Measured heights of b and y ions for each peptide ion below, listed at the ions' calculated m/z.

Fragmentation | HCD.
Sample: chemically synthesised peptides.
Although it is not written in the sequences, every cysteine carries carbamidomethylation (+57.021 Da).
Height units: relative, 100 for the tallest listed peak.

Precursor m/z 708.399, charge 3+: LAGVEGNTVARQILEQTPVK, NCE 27
(147.113,2%)[y1]  (185.128,29%)[b2]
(242.150,20%)[b3]  (341.218,9%)[b4]
(343.234,7%)[y3]  (444.282,2%)[y4]
(470.261,4%)[b5]  (572.340,2%)[y5]
(598.823,4%)[b12++]  (606.359,3%)[y10++]
(641.878,6%)[y11++]  (655.365,2%)[b13++]
(691.412,6%)[y12++]  (701.383,4%)[y6]
(741.936,7%)[y13++]  (798.957,6%)[y14++]
(814.467,9%)[y7]  (827.468,51%)[y15++]
(891.989,96%)[y16++]  (927.551,1%)[y8]
(941.523,12%)[y17++]  (970.034,100%)[y18++]
(1005.553,31%)[y19++]

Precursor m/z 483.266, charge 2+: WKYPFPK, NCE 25
(147.113,6%)[y1]  (244.166,49%)[y2]
(315.182,18%)[b2]  (390.226,6%)[y6++]
(391.234,5%)[y3]  (478.245,15%)[b3]
(488.287,25%)[y4]  (575.298,1%)[b4]
(651.350,100%)[y5]  (722.366,17%)[b5]
(779.445,25%)[y6]

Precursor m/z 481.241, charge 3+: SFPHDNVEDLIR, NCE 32
(175.119,37%)[y1]  (201.147,1%)[y3++]
(288.203,20%)[y2]  (349.648,2%)[b6++]
(401.287,50%)[y3]  (469.219,1%)[b4]
(516.314,88%)[y4]  (555.781,100%)[y9++]
(584.246,4%)[b5]  (604.307,75%)[y10++]
(645.357,74%)[y5]  (677.841,1%)[y11++]
(698.289,18%)[b6]  (744.425,11%)[y6]
(797.358,8%)[b7]  (858.468,30%)[y7]
(926.400,2%)[b8]  (973.495,72%)[y8]
(1041.427,2%)[b9]  (1110.554,8%)[y9]

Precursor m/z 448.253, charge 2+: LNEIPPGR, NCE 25
(213.627,3%)[y4++]  (228.134,18%)[b2]
(329.193,4%)[y3]  (357.177,41%)[b3]
(426.246,100%)[y4]  (470.261,6%)[b4]
(539.330,15%)[y5]  (668.373,24%)[y6]
(782.416,5%)[y7]

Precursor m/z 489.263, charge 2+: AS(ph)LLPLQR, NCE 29
(175.119,3%)[y1]  (239.043,1%)[b2]
(257.161,14%)[y4++]  (303.178,1%)[y2]
(313.703,2%)[y5++]  (352.127,2%)[b3]
(416.262,2%)[y3]  (513.314,100%)[y4]
(626.398,16%)[y5]

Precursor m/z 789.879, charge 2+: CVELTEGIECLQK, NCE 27
(147.113,7%)[y1]  (260.106,67%)[b2]
(275.171,8%)[y2]  (388.255,8%)[y3]
(389.149,98%)[b3]  (502.233,20%)[b4]
(548.286,22%)[y4]  (603.281,9%)[b5]
(660.329,2%)[y11++]  (677.329,30%)[y5]
(732.323,3%)[b6]  (790.413,18%)[y6]
(847.434,66%)[y7]  (902.429,3%)[b8]
(976.477,50%)[y8]  (1031.471,2%)[b9]
(1077.525,100%)[y9]  (1190.609,51%)[y10]
(1319.651,73%)[y11]  (1418.720,2%)[y12]

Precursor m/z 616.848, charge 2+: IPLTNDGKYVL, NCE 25
(132.102,5%)[y1]  (211.144,13%)[b2]
(231.170,9%)[y2]  (324.228,5%)[b3]
(394.234,2%)[y3]  (420.235,1%)[b8++]
(425.276,3%)[b4]  (501.766,18%)[b9++]
(511.779,2%)[y9++]  (539.319,2%)[b5]
(551.301,60%)[b10++]  (560.306,100%)[y10++]
(579.350,5%)[y5]  (654.346,5%)[b6]
(694.377,2%)[y6]  (711.367,1%)[b7]
(808.420,7%)[y7]  (839.462,14%)[b8]
(909.468,15%)[y8]  (1002.525,11%)[b9]
(1022.552,14%)[y9]  (1101.594,5%)[b10]
(1119.604,8%)[y10]

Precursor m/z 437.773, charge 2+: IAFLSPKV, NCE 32
(118.086,4%)[y1]  (185.128,44%)[b2]
(246.181,24%)[y2]  (332.197,11%)[b3]
(343.234,100%)[y3]  (345.713,3%)[y6++]
(381.231,2%)[y7++]  (430.266,62%)[y4]
(543.350,19%)[y5]  (690.419,58%)[y6]
(761.456,60%)[y7]